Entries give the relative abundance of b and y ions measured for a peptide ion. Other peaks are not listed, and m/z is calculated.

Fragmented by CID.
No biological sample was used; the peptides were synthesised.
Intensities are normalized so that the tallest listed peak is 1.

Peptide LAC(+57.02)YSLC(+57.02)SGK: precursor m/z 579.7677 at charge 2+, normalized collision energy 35
185.128:0.051 "b2"|204.134:0.022 "y2"
291.166:0.059 "y3"|326.160:0.003 "y6++"
345.159:0.187 "b3"|451.197:0.241 "y4"
487.707:1.000 "y8++"|508.222:0.065 "b4"
523.226:0.107 "y9++"|564.281:0.218 "y5"
595.254:0.052 "b5"|651.313:0.315 "y6"
708.339:0.104 "b6"|814.376:0.387 "y7"
868.369:0.044 "b7"|955.401:0.017 "b8"
974.407:0.414 "y8"|1012.423:0.023 "b9"
1045.444:0.061 "y9"

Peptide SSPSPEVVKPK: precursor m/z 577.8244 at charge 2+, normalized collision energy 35
175.071:0.006 "b2"|244.166:0.030 "y2"
272.124:0.002 "b3"|285.702:0.001 "y5++"
350.224:0.001 "y6++"|359.156:0.017 "b4"
372.261:0.034 "y3"|398.750:0.134 "y7++"
442.266:0.013 "y8++"|456.209:0.002 "b5"
456.245:0.002 "b9++"|471.329:0.020 "y4"
490.792:1.000 "y9++"|504.772:0.002 "b10++"
534.308:0.021 "y10++"|570.397:0.022 "y5"
585.251:0.002 "b6"|684.320:0.006 "b7"
699.440:0.009 "y6"|783.388:0.022 "b8"
796.493:0.205 "y7"|883.525:0.033 "y8"
911.483:0.020 "b9"|980.578:0.068 "y9"
1008.536:0.004 "b10"

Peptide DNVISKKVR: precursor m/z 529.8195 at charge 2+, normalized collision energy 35
175.119:0.205 "y1"|230.077:0.256 "b2"
274.187:0.050 "y2"|309.208:0.023 "y5++"
329.146:0.168 "b3"|329.182:0.168 "b6++"
365.750:0.102 "y6++"|393.229:0.037 "b7++"
402.282:0.123 "y3"|415.285:0.237 "y7++"
442.230:0.089 "b4"|472.306:1.000 "y8++"
529.262:0.003 "b5"|530.377:0.001 "y4"
617.409:0.481 "y5"|657.357:0.063 "b6"
730.493:0.370 "y6"|785.452:0.022 "b7"
829.562:0.056 "y7"|884.520:0.125 "b8"
943.605:0.004 "y8"

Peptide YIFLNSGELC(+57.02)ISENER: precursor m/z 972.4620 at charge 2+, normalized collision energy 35
277.155:0.012 "b2"|304.162:0.019 "y2"
418.204:0.125 "y3"|424.223:0.148 "b3"
537.307:0.054 "b4"|547.247:0.117 "y4"
575.264:0.003 "y9++"|634.279:1.000 "y5"
647.291:0.015 "y11++"|651.350:0.089 "b5"
704.312:0.047 "y12++"|738.382:0.065 "b6"
747.363:0.300 "y6"|760.854:0.150 "y13++"
795.404:0.022 "b7"|834.388:0.657 "y14++"
907.394:0.850 "y7"|924.446:0.120 "b8"
1020.478:0.663 "y8"|1037.530:0.136 "b9"
1149.521:0.121 "y9"|1197.561:0.127 "b10"
1206.542:0.417 "y10"|1293.574:0.540 "y11"
1310.645:0.298 "b11"|1397.677:0.057 "b12"
1407.617:0.401 "y12"|1520.701:0.102 "y13"
1526.720:0.041 "b13"|1640.762:0.019 "b14"
1667.769:0.045 "y14"|1769.805:0.042 "b15"
1780.853:0.001 "y15"

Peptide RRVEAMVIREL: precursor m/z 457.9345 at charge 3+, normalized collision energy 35
132.102:0.052 "y1"|157.108:0.146 "b2++"
206.643:0.071 "b3++"|209.126:0.007 "y3++"
261.145:0.019 "y2"|265.668:0.024 "y4++"
271.164:0.973 "b4++"|306.682:0.221 "b5++"
313.210:0.087 "b2"|315.203:0.074 "y5++"
372.203:0.274 "b6++"|380.723:0.031 "y6++"
412.278:0.049 "b3"|416.241:0.017 "y7++"
417.246:0.309 "y3"|421.737:0.936 "b7++"
478.279:0.599 "b8++"|530.297:1.000 "y9++"
530.330:1.000 "y4"|541.320:0.032 "b4"
556.329:0.068 "b9++"|608.348:0.040 "y10++"
612.358:0.488 "b5"|620.851:0.305 "b10++"
629.398:0.751 "y5"|743.398:0.027 "b6"
760.439:0.246 "y6"|831.476:0.300 "y7"
842.466:0.032 "b7"|955.551:0.008 "b8"
960.518:0.031 "y8"|1059.587:0.043 "y9"
1111.652:0.001 "b9"|1240.694:0.001 "b10"

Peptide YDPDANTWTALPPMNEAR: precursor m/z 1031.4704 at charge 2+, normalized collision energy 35
375.199:0.004 "y3"|376.150:0.001 "b3"
489.242:0.008 "y4"|491.177:0.002 "b4"
562.214:0.007 "b5"|620.282:0.002 "y5"
643.322:0.002 "y11++"|676.257:0.013 "b6"
693.845:0.001 "y12++"|717.335:0.022 "y6"
750.867:0.003 "y13++"|777.305:0.018 "b7"
786.385:0.002 "y14++"|814.388:1.000 "y7"
843.899:0.003 "y15++"|892.425:0.114 "y16++"
927.472:0.084 "y8"|949.939:0.006 "y17++"
963.384:0.045 "b8"|998.509:0.068 "y9"
1064.432:0.023 "b9"|1099.556:0.100 "y10"
1135.469:0.048 "b10"|1248.553:0.513 "b11"
1285.636:0.040 "y11"|1345.606:0.009 "b12"
1386.683:0.026 "y12"|1500.726:0.017 "y13"
1571.763:0.010 "y14"|1573.699:0.006 "b14"
1687.742:0.003 "b15"|1783.843:0.001 "y16"
1816.785:0.003 "b16"|1887.822:0.007 "b17"

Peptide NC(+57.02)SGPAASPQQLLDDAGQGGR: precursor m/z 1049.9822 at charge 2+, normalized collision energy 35
362.113:0.008 "b3"|417.220:0.020 "y4"
419.134:0.013 "b4"|474.242:0.122 "y5"
501.254:0.001 "y10++"|516.187:0.006 "b5"
545.279:0.232 "y6"|565.283:0.001 "y11++"
587.224:0.020 "b6"|629.313:0.007 "y12++"
658.261:0.118 "b7"|660.306:0.254 "y7"
677.839:0.025 "y13++"|721.355:0.016 "y14++"
745.293:0.115 "b8"|756.874:0.005 "y15++"
775.333:0.360 "y8"|792.392:0.001 "y16++"
840.919:0.163 "y17++"|842.346:0.018 "b9"
869.429:0.283 "y18++"|888.417:0.274 "y9"
912.945:0.271 "y19++"|970.405:0.043 "b10"
992.961:0.058 "y20++"|1001.501:0.170 "y10"
1098.463:0.039 "b11"|1129.560:0.096 "y11"
1211.547:0.088 "b12"|1257.618:0.030 "y12"
1324.631:0.139 "b13"|1354.671:1.000 "y13"
1439.658:0.131 "b14"|1441.703:0.981 "y14"
1512.740:0.229 "y15"|1554.685:0.122 "b15"
1583.777:0.027 "y16"|1625.722:0.056 "b16"
1680.830:0.066 "y17"|1682.744:0.028 "b17"
1737.851:0.046 "y18"|1810.802:0.048 "b18"
1824.883:0.021 "y19"|1867.824:0.014 "b19"
1924.845:0.015 "b20"

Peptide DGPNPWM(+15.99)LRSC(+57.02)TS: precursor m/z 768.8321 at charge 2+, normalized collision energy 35
270.108:0.010 "b3"|362.176:0.005 "y6++"
367.128:0.075 "y3"|384.151:0.113 "b4"
454.160:0.046 "y4"|481.204:0.026 "b5"
542.256:0.022 "b9++"|577.260:0.345 "y9++"
585.772:0.051 "b10++"|610.261:0.370 "y5"
634.282:0.045 "y10++"|665.787:0.153 "b11++"
667.283:0.135 "b6"|682.808:0.582 "y11++"
711.319:0.496 "y12++"|716.311:0.694 "b12++"
723.345:0.447 "y6"|814.319:0.117 "b7"
870.381:0.251 "y7"|927.403:0.153 "b8"
1056.460:0.114 "y8"|1083.504:0.212 "b9"
1153.513:1.000 "y9"|1170.536:0.056 "b10"
1267.556:0.035 "y10"|1330.567:0.025 "b11"
1364.609:0.002 "y11"|1431.614:0.001 "b12"

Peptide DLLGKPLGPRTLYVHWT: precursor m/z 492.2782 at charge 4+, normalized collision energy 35
222.106:0.001 "y3++"|229.118:0.061 "b2"
264.163:0.001 "b5++"|271.640:0.001 "y4++"
306.145:0.003 "y2"|342.202:0.014 "b3"
353.171:0.004 "y5++"|359.194:0.001 "y8+++"
369.231:0.002 "b7++"|383.564:0.002 "b11+++"
391.545:0.005 "y9+++"|397.742:0.003 "b8++"
399.224:0.002 "b4"|409.713:0.001 "y6++"
410.552:0.002 "y10+++"|421.259:0.002 "b12+++"
443.204:0.003 "y3"|446.269:0.004 "b9++"
448.247:0.005 "y11+++"|460.237:0.005 "y7++"
475.614:0.006 "b13+++"|480.598:0.010 "y12+++"
523.296:0.003 "y13+++"|524.319:0.001 "b10++"
527.319:0.002 "b5"|554.323:0.003 "b15+++"
579.998:1.000 "y15+++"|586.814:0.014 "y9++"
615.325:0.016 "y10++"|616.349:0.006 "b16+++"
617.693:0.001 "y16+++"|624.372:0.005 "b6"
631.385:0.008 "b12++"|705.336:0.003 "y5"
712.917:0.001 "b13++"|720.393:0.015 "y12++"
737.456:0.001 "b7"|762.451:0.001 "b14++"
784.441:0.002 "y13++"|794.477:0.001 "b8"
818.420:0.001 "y6"|869.494:0.001 "y15++"
891.530:0.001 "b9"|919.467:0.001 "y7"
924.020:0.001 "b16++"|926.036:0.001 "y16++"
1229.643:0.001 "y10"

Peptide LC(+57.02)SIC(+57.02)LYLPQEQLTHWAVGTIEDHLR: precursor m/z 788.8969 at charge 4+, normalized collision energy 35
223.782:0.003 "y5+++"|261.477:0.002 "y6+++"
274.122:0.106 "b2"|288.203:0.009 "y2"
295.159:0.002 "y7+++"|314.166:0.004 "y8+++"
335.169:0.002 "y5++"|347.189:0.004 "y9+++"
361.154:0.069 "b3"|370.868:0.002 "y10+++"
391.711:0.011 "y6++"|425.262:0.044 "y3"
442.235:0.011 "y7++"|470.746:0.027 "y8++"
474.238:0.038 "b4"|512.264:0.006 "y13+++"
520.280:0.020 "y9++"|540.289:0.035 "y4"
555.799:0.010 "y10++"|592.644:0.008 "y15+++"
634.269:0.018 "b5"|635.659:0.009 "y16+++"
648.838:0.016 "y11++"|669.331:0.114 "y5"
678.345:0.019 "y17+++"|710.696:0.226 "y18+++"
717.368:0.038 "y12++"|747.353:0.051 "b6"
748.390:0.332 "y19+++"|767.892:0.041 "y13++"
782.416:0.025 "y6"|802.745:0.130 "y20+++"
824.434:0.024 "y14++"|840.440:0.193 "y21+++"
883.463:0.041 "y7"|888.463:0.147 "y15++"
910.416:0.052 "b7"|928.955:0.009 "b15++"
931.478:0.215 "y23+++"|940.485:0.105 "y8"
952.984:0.077 "y16++"|1013.832:0.140 "y25+++"
1017.014:0.088 "y17++"|1023.500:0.051 "b8"
1039.553:0.059 "y9"|1057.514:0.060 "b17++"
1065.540:1.000 "y18++"|1107.048:0.015 "b18++"
1110.590:0.015 "y10"|1120.553:0.003 "b9"
1122.082:0.273 "y19++"|1135.558:0.013 "b19++"
1186.082:0.013 "b20++"|1203.614:0.258 "y20++"
1242.624:0.003 "b21++"|1260.156:0.069 "y21++"
1296.670:0.010 "y11"|1340.171:0.054 "y22++"
1364.659:0.004 "b23++"|1377.654:0.003 "b11"
1396.713:0.001 "y23++"|1433.728:0.002 "y12"
1505.713:0.001 "b12"|1647.860:0.001 "y14"
1775.919:0.001 "y15"

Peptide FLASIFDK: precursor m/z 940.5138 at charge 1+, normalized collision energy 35
261.160:0.004 "b2"|262.140:0.011 "y2"
332.197:0.099 "b3"|409.208:1.000 "y3"
419.229:0.191 "b4"|522.292:0.387 "y4"
532.313:0.185 "b5"|609.324:0.722 "y5"
679.381:0.107 "b6"|680.361:0.902 "y6"
793.445:0.120 "y7"|794.408:0.492 "b7"

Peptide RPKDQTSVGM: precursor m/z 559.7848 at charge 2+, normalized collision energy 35
207.080:0.191 "y2"|254.161:0.950 "b2"
306.148:0.134 "y3"|313.174:0.073 "b5++"
363.698:0.090 "b6++"|382.256:0.180 "b3"
393.180:0.092 "y4"|407.214:0.126 "b7++"
433.208:0.052 "y8++"|456.749:1.000 "b8++"
485.259:0.743 "b9++"|494.228:0.610 "y5"
497.283:0.796 "b4"|622.286:0.266 "y6"
625.342:0.319 "b5"|726.389:0.335 "b6"
813.421:0.343 "b7"|865.408:0.427 "y8"
912.490:0.297 "b8"|962.461:0.080 "y9"
969.511:0.125 "b9"